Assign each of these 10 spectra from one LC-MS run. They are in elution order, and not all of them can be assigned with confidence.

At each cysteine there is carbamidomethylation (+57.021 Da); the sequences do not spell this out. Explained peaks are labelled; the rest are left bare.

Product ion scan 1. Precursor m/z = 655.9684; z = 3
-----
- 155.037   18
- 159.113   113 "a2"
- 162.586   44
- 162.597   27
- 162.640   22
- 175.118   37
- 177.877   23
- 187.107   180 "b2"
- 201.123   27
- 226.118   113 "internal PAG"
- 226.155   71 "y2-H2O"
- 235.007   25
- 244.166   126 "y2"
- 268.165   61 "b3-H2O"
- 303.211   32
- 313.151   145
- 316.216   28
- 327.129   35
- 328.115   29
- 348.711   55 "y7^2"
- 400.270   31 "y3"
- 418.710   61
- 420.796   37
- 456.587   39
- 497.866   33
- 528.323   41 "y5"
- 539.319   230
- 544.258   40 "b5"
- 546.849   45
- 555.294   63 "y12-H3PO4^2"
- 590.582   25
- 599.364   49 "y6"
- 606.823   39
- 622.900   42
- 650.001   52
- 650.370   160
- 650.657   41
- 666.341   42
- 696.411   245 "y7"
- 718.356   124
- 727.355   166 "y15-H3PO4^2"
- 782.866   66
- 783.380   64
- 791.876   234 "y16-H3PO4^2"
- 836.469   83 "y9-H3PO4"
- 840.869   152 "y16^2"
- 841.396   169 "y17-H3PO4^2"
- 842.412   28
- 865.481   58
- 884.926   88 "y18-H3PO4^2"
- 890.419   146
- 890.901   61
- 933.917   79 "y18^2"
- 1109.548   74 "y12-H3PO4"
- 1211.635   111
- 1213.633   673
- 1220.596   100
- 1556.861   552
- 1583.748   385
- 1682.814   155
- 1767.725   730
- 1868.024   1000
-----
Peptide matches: {"VSVEESQGSEAS(ph)PAGARPK": "strong", "VSVEESQGS(ph)EASPAGARPK": "very weak"}
Calculated monoisotopic mass: 1964.8841 Da
Cleavages seen: 9 of 18

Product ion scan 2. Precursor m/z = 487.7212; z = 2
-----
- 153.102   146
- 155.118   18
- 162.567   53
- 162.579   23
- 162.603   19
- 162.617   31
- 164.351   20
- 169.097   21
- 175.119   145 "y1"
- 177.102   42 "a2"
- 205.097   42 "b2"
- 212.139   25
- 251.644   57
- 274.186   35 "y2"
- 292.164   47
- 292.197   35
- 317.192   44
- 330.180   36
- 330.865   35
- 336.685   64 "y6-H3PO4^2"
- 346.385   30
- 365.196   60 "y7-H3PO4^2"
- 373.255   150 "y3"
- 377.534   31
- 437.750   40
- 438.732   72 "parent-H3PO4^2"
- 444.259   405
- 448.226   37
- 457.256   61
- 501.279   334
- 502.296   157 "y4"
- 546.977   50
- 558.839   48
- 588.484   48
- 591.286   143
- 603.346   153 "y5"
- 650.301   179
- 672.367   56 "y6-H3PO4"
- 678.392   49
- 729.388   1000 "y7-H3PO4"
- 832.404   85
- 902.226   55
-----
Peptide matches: {"FGS(ph)TEVVR": "very strong"}
Calculated monoisotopic mass: 973.4270 Da
Cleavages seen: 6 of 7

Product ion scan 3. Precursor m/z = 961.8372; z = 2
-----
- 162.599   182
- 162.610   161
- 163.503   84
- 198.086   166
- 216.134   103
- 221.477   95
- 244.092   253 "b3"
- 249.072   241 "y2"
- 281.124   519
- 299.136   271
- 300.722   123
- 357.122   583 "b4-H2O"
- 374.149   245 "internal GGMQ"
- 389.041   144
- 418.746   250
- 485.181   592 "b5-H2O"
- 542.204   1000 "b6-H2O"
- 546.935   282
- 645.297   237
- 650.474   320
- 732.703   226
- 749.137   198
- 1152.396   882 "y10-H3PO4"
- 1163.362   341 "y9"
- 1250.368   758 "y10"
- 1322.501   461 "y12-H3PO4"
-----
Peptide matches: {"EGGMQGISMKDS(ph)DEEDD": "moderate", "EGGMQGIS(ph)MKDSDEEDD": "very weak"}

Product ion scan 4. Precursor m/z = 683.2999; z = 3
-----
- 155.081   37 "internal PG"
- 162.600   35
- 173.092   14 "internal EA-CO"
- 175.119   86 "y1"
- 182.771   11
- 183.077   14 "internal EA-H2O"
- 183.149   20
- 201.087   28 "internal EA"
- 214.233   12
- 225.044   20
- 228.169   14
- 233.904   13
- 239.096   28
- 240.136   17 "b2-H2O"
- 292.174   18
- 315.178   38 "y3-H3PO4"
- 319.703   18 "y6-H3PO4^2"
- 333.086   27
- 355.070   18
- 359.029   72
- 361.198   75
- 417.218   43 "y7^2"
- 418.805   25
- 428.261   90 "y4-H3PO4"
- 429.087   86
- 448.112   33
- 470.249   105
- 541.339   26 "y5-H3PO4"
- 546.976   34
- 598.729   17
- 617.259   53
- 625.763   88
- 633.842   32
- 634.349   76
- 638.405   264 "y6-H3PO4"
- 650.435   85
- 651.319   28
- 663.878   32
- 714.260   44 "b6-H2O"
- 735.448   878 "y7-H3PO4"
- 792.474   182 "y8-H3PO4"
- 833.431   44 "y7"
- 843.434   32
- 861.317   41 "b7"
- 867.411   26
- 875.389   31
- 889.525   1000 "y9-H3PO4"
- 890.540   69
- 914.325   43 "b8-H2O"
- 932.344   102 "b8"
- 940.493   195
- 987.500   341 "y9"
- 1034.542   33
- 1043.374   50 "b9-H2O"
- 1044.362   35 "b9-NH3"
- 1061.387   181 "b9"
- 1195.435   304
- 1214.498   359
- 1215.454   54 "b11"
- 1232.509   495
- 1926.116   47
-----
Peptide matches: {"EKDDDEEAEPGPPLLAS(ph)R": "very strong"}
Calculated monoisotopic mass: 2046.8783 Da
Cleavages seen: 5 of 17

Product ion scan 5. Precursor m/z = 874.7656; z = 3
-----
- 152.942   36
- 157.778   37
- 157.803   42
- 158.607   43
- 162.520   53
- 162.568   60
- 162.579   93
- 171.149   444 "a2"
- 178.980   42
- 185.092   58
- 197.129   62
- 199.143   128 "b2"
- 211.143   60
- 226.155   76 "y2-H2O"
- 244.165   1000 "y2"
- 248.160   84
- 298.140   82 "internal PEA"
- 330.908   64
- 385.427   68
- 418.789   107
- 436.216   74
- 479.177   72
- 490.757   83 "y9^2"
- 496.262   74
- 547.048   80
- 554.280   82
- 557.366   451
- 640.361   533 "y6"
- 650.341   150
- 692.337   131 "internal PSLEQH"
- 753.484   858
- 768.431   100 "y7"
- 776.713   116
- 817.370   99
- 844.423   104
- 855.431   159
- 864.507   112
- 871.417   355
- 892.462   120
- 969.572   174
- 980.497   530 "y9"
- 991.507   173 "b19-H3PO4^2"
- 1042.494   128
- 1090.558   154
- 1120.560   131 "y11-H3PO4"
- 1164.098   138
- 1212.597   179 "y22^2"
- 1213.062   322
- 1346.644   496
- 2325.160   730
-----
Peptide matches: {"VVPSLEQHSLVSQAS(ph)PDQPEAVPK": "moderate"}

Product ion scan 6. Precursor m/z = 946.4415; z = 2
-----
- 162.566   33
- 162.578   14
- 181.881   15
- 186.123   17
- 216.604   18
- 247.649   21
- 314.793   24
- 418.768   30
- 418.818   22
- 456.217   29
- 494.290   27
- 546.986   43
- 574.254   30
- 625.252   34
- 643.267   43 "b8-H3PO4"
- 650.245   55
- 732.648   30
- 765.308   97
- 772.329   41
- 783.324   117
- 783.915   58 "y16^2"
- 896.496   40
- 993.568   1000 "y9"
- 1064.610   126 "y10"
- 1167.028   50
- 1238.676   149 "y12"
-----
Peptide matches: {"ASS(ph)PGSSSSAPPPSVLLDR": "moderate", "AS(ph)SPGSSSSAPPPSVLLDR": "very weak"}

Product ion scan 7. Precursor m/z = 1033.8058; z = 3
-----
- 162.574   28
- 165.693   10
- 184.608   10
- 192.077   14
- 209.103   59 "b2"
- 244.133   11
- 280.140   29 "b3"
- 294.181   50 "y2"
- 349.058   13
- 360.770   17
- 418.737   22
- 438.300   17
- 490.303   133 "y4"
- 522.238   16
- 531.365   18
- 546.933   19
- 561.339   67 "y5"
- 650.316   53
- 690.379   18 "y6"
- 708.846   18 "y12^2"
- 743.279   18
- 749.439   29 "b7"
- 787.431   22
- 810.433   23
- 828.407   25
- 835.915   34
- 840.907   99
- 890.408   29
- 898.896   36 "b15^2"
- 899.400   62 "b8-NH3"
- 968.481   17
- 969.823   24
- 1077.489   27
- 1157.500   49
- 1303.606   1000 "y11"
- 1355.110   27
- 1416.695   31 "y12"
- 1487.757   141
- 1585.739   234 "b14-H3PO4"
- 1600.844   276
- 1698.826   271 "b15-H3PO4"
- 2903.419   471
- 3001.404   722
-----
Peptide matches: {"AHALSRIS(ph)DES(ph)LDKIPEEEEEAPVFK": "moderate", "AHALS(ph)RISDES(ph)LDKIPEEEEEAPVFK": "very weak", "AHALS(ph)RIS(ph)DESLDKIPEEEEEAPVFK": "very weak"}

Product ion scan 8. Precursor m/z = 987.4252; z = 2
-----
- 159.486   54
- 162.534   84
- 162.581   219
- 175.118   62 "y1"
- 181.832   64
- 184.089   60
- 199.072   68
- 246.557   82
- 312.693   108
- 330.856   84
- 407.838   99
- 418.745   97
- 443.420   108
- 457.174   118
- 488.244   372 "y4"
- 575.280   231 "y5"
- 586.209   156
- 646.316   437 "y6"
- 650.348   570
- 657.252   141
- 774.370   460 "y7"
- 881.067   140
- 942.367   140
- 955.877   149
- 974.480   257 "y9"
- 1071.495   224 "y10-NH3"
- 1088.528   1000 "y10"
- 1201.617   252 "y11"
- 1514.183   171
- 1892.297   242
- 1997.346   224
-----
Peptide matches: {"EFS(ph)EEALNSLQASPSER": "very strong"}
Calculated monoisotopic mass: 1972.8415 Da
Cleavages seen: 8 of 16

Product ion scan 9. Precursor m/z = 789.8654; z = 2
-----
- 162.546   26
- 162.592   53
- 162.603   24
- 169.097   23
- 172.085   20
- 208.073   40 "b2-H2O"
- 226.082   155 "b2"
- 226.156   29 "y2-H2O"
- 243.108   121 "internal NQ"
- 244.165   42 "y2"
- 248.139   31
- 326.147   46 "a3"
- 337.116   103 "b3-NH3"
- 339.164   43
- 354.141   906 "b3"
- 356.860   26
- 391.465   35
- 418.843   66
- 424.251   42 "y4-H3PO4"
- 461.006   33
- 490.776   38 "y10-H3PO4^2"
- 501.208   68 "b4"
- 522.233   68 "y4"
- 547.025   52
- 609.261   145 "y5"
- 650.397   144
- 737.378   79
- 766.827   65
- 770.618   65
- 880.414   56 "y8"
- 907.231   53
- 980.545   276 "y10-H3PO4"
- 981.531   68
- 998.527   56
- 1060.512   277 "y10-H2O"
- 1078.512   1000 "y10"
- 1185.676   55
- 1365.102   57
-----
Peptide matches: {"(pyro)-QNQFPTGTLSPT(ph)PK": "very strong"}
Calculated monoisotopic mass: 1577.7127 Da
Cleavages seen: 7 of 13

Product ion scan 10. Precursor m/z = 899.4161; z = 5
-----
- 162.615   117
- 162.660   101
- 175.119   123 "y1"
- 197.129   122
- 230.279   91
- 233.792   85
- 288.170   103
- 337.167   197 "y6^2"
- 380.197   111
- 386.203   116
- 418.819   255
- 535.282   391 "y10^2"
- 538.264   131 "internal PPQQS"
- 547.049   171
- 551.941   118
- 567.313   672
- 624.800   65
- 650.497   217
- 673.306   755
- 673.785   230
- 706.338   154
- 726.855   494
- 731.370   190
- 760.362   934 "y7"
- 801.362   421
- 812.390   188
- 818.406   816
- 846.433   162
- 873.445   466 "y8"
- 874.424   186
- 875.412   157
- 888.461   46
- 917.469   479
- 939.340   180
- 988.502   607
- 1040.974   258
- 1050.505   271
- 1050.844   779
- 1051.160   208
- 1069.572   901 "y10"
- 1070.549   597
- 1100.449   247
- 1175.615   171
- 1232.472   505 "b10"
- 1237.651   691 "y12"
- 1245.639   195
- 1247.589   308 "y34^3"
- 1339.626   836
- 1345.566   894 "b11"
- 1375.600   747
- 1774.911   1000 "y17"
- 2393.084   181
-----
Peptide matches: {"RLSDS(ph)NFMSNLPNGYMSDLQRPDPPQQSPAPVLSPGSQER": "weak", "RLS(ph)DSNFMSNLPNGYMSDLQRPDPPQQSPAPVLSPGSQER": "very weak", "RLSDSNFMS(ph)NLPNGYMSDLQRPDPPQQSPAPVLSPGSQER": "very weak"}

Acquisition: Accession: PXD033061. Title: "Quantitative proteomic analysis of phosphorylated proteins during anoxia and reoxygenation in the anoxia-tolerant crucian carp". Material from Carassius carassius was analysed. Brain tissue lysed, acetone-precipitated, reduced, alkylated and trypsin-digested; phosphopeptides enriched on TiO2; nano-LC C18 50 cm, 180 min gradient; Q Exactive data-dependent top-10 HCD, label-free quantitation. Sample details: material: brain; extract: phosphopeptides (TiO2 enrichment). Cleavage enzyme: trypsin. Mass spectrometer: Q Exactive.